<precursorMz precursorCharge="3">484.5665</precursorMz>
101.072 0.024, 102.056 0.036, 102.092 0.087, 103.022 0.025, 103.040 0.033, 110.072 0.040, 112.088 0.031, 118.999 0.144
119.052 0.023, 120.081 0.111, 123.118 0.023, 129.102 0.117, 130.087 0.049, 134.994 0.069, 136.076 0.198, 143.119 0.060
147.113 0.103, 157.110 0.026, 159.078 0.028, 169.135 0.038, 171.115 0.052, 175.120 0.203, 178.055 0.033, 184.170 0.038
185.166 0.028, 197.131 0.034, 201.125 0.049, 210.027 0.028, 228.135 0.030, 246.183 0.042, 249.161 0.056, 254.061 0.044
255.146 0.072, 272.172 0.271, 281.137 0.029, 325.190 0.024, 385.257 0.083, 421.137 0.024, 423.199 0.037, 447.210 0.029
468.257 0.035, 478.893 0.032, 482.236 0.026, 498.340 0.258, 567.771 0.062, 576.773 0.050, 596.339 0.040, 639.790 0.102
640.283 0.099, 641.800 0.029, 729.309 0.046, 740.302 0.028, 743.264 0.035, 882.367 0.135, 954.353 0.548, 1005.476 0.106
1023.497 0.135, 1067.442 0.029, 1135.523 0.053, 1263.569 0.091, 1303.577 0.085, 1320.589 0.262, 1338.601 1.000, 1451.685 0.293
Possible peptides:
- LGEEQFPDLIPR + a calcium ion in place of two protons (+37.947 Da) (site open) | 0.90
Source protein: eIF-2-alpha kinase activator GCN1 (GCN1, P33892) | Organism: Saccharomyces cerevisiae
Ions assigned: 101.07 -> Imm-Q; 102.06 -> Imm-E; 112.09 -> Imm-R-NH3; 120.08 -> Imm-F; 143.12 -> a2; 157.11 -> y1-H2O; 171.12 -> b2; 175.12 -> y1; 255.15 -> y2-NH3; 272.17 -> y2; 385.26 -> y3; 478.89 -> prec-NH3^3; 498.34 -> y4; 567.77 -> y9-H2O^2; 576.77 -> y9^2; 596.34 -> y5-NH3; 954.35 -> b8; 1067.44 -> b9; 1263.57 -> y10-H2O; 1320.59 -> y11-H2O; 1338.60 -> y11; 1451.69 -> prec

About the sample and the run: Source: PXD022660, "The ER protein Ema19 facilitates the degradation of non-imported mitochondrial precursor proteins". Organisms in this study: Chlamydomonas reinhardtii and Saccharomyces cerevisiae. Recorded for this sample: material: cell lysate; medium: full medium with 2% glucose; extract: GFP-Trap co-immunoprecipitation, on-bead tryptic digest. Enzymatic digestion was performed using trypsin. Recorded on Q Exactive HF. Fragment peaks have been charge-reduced to 1+ wherever their charge could be determined.